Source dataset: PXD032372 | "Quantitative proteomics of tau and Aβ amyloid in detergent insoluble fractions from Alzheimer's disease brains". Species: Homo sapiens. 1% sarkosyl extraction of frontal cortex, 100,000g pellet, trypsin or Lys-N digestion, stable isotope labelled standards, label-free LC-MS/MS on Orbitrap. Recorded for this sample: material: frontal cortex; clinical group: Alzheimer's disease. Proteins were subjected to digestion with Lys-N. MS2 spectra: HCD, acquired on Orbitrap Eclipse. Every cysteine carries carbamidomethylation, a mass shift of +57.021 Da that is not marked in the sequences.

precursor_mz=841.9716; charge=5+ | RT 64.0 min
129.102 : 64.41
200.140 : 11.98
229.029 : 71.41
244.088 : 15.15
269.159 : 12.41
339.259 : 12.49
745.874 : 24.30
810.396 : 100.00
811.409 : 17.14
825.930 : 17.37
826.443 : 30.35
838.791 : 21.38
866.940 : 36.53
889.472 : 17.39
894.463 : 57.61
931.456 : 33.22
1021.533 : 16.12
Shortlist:
#1 KLKDLGHPVEEEDELESGDQEDEDDESEDPGKDLDHI 60%
Precursor neutral mass: 4204.822 Da
Explained peaks: 269.159 (y2), 745.874 (b13^2), 810.396 (b14^2), 866.940 (b15^2), 894.463 (y8), 931.456 (b16^2)